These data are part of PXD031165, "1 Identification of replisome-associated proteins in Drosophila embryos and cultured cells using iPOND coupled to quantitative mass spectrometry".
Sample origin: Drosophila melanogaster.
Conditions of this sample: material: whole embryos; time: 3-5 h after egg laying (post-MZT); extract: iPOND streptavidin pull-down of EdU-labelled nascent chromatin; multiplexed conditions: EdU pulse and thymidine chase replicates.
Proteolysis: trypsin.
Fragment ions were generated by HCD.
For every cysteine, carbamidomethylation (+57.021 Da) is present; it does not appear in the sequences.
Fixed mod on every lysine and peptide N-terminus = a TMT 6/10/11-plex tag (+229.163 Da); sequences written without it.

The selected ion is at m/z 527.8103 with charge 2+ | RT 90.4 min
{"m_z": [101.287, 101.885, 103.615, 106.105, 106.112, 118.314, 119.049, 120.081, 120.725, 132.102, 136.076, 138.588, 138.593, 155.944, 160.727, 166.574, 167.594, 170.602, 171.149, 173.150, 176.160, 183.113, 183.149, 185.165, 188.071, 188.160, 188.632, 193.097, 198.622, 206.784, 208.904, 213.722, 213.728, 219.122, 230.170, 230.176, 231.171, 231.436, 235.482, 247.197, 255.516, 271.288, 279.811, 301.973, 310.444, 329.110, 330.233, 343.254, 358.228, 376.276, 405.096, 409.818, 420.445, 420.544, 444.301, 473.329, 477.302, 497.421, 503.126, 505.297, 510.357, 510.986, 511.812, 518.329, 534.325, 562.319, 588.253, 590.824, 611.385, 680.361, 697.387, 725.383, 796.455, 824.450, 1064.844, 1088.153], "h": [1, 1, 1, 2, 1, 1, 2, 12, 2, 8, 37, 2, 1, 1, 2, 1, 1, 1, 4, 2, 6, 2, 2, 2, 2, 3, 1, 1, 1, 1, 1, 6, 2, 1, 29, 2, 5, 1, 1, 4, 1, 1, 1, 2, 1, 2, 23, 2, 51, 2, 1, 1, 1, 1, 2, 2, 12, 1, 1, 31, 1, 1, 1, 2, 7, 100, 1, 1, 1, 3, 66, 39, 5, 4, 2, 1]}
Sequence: QFGYVVL
Estimated probability: 0.90
Formula: C49[13C]4H80N9[15N]O12; Theoretical neutral mass: 1053.6062 Da; Precursor error: -0.1 ppm; Explained intensity: 75%; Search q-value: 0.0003; Measured neutral mass: 1053.606 Da; Specificity: one end was not made by the enzyme; Order not shown by the fragments: none
Fragment annotation: y1 +L at 132.102, y2 +V at 231.171, y6 at 697.387, b1 +Q at 358.228, b2 +F at 505.297, b3 +G at 562.319, b4 +Y at 725.383, b5 +V at 824.450, a2 at 477.302, a3 at 534.325, a5 at 796.455, imm F at 120.081, imm Y at 136.076, whole tag at 230.170